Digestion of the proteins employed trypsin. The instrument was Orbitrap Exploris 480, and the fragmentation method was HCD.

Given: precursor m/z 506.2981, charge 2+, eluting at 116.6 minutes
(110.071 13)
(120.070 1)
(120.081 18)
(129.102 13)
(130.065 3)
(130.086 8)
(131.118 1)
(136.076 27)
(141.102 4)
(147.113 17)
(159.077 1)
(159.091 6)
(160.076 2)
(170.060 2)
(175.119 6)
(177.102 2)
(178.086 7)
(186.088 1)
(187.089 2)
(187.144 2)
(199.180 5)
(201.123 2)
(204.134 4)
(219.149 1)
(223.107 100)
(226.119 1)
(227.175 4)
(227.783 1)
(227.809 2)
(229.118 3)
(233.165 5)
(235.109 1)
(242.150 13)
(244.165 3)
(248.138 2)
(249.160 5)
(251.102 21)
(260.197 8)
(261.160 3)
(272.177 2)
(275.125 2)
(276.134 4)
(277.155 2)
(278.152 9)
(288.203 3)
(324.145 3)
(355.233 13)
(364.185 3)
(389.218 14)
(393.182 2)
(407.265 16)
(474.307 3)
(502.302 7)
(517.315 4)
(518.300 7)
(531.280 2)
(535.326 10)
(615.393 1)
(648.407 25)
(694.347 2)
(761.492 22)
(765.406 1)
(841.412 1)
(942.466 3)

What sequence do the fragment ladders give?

From precursor m/z 506.2981 and charge 2+, the neutral mass comes to 1010.582 Da.

From a start of water plus a proton (19.018), the y ions read from the C-terminal end:
y1 147.113: +128.095 = K
y2 260.197: +113.084 = L/I
y3 407.265: +147.068 = F
y4 535.326: +128.061 = Q
y5 648.407: +113.081 = L/I
y6 761.492: +113.085 = L/I
Step from the final y ion to the whole peptide (MH+): 250.10 = possibly S + Y

For the b series, read from the N-terminus and start from a proton (1.007):
b2 251.102: +250.095 = possibly S + Y
b3 364.185: +113.083 = L/I

Reading, N- to C-terminus: <250.095>LLQFLK (unresolved stretches are given as masses). I and L are not distinguished.

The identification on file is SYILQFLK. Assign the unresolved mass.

Gap 250.095 -> SY (250.095)
Its calculated mass is 1010.580 Da, and the precursor gives 1010.582.

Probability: 99%
Annotation: 120.081 imm(F), 129.102 y1-H2O, 130.086 y1-NH3, 136.076 imm(Y), 147.113 y1, 199.180 int(IL-CO), 223.107 a2, 227.175 int(IL), 233.165 int(FL-CO), 242.150 int(LQ), 248.138 int(QF-CO), 249.160 int(YI-CO), 251.102 b2, 260.197 y2, 261.160 int(FL), 276.134 int(QF), 277.155 int(YI), 355.233 int(ILQ), 364.185 b3, 389.218 int(LQF), 407.265 y3, 502.302 int(ILQF), 517.315 y4-H2O, 518.300 y4-NH3, 535.326 y4, 648.407 y5, 761.492 y6